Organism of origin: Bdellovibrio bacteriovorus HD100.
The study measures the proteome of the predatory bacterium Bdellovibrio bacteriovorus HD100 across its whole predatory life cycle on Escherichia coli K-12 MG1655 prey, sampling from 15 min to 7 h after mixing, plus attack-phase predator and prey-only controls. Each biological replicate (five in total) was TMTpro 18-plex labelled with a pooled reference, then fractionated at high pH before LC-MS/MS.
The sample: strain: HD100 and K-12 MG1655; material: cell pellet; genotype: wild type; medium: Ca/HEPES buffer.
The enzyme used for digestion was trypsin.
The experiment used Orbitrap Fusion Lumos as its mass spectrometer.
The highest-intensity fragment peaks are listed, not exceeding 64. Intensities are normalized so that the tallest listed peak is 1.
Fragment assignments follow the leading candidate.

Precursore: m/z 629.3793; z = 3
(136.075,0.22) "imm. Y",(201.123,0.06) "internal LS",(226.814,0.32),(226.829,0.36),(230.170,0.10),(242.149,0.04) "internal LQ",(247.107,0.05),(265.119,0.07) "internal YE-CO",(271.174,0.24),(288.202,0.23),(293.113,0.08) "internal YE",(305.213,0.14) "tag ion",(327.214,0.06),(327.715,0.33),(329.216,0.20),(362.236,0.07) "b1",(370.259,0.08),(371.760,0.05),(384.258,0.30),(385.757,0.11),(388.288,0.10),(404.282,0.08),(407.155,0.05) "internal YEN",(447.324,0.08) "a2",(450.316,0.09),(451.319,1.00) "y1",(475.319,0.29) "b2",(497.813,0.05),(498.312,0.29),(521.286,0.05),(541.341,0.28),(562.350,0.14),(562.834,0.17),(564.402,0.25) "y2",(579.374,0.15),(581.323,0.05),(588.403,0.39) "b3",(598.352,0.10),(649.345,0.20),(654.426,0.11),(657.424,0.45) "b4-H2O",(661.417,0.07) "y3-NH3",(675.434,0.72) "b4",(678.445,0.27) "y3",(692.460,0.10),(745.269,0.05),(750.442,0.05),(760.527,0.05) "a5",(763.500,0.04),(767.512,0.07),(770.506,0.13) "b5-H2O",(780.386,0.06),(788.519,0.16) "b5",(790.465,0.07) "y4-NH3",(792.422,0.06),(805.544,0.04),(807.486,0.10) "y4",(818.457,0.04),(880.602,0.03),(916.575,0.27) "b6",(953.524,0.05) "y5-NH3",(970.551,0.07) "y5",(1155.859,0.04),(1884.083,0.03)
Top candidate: (tmtpro)-GILSLQYENLK(tmtpro) [99%]
Calculated mass: 1885.1170 Da | Mass error: -0.5 ppm | Intensity explained: 51% | Bonds covered: 10 of 10 | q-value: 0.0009 | Protein: Outer membrane protein (Bd1408, Q6MN54) | Position in protein: 160-170 | Species: Bdellovibrio bacteriovorus | Order not fixed by the main ion series: none
Probably mixed in: (tmtpro)-VHLLLDEALQK(tmtpro) (3+, m/z 629.72): b2 541.34, y2 579.37, b3 654.43, y3 692.46, y4 763.50, b4 767.51